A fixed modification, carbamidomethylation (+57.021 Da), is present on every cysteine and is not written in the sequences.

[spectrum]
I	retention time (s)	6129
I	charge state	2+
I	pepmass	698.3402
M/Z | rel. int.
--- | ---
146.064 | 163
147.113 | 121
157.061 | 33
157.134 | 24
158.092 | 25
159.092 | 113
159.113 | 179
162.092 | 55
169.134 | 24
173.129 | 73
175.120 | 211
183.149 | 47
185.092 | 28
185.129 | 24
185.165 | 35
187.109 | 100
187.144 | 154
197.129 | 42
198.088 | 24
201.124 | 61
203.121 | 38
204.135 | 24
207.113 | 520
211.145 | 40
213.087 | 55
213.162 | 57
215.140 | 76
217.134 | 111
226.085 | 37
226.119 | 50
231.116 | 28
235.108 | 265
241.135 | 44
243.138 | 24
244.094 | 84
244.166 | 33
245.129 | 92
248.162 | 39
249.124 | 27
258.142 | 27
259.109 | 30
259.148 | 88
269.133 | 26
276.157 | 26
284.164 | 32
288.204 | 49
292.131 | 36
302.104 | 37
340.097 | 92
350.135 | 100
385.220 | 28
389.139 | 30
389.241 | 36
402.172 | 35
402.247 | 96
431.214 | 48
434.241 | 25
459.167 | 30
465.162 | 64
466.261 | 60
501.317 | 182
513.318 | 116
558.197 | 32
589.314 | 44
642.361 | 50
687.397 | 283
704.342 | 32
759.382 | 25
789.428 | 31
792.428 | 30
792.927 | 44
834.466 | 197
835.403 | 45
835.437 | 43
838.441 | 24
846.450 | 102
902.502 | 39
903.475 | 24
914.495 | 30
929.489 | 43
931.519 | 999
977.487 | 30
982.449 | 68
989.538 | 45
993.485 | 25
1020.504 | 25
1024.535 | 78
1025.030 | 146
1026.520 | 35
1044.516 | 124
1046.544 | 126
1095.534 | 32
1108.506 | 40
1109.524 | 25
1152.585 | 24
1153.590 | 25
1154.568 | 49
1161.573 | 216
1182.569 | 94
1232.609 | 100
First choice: YADDPFWVNLR, 99%
Elemental formula: C66H90N16O18 | Theoretical neutral mass: 1394.6619 Da | Precursor error: +2.8 ppm | Bonds covered: 10 of 10 | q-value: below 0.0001
Fragment assignments: 175.12 y1 | 288.20 y2 | 402.25 y3 | 501.32 y4 | 687.40 y5 | 834.47 y6 | 931.52 y7 | 466.26 y7^2 | 1046.54 y8 | 1161.57 y9 | 1232.61 y10 | 235.11 b2 | 350.14 b3 | 465.16 b4 | 158.09 y1-NH3 | 385.22 y3-NH3 | 914.50 y7-NH3 | 207.11 a2 | 185.09 int(DP-CO) | 213.09 int(DP) | 217.13 int(PF-CO) | 245.13 int(PF) | 159.09 imm(W)

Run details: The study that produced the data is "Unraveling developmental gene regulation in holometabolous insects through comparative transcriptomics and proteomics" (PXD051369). The biological source of the sample is Bombyx mori. Sample conditions: material: whole animal; time: pupa, day 3 post-pupation; stage: pupa. Digestion: trypsin. Setup: Orbitrap Exploris 480, HCD.